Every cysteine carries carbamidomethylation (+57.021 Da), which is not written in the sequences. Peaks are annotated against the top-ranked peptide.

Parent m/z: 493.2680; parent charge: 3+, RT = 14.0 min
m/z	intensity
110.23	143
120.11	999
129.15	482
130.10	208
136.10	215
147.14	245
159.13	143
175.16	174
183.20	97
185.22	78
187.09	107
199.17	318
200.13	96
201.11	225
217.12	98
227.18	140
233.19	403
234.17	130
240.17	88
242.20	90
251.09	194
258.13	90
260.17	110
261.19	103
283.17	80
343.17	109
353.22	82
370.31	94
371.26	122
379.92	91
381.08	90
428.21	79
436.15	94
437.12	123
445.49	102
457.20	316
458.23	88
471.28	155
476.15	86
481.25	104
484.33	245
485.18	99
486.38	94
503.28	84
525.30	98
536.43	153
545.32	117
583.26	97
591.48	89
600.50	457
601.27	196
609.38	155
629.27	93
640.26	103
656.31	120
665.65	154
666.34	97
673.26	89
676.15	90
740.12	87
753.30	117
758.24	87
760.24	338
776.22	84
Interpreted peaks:
- 120.11: immonium F
- 129.15: y1-H2O
- 233.19: a2
- 199.17: y3^2+
- 147.14: y1
- 609.38: y10^2+
- 110.23: immonium H
- 371.26: b3-H2O
- 545.32: y9^2+
- 753.30: y6
- 260.17: y2
- 481.25: y8^2+
- 640.26: y5
- 525.30: y4
- 666.34: b11^2+ or y11^2+
- 242.20: y2-H2O
Rank 1: FLQQAHLDQHLK
How sure: 0.99
Modified residues: none
Error: -1.1 ppm
Matched intensity: 37%
Bonds covered: 9 of 11
Protein: IP01388p (CG6911, Q9W4F9)
Position in protein: 311-322
Order taken from the database: F1-L2, A5-H6

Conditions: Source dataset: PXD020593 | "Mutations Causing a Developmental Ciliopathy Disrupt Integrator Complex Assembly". Species listed for the study: Drosophila melanogaster and Homo sapiens. Conditions of this sample: strain: S2. Proteins were digested with trypsin. The spectra were recorded on Orbitrap Fusion. MS2 resolution: low (0.5 m/z tolerance).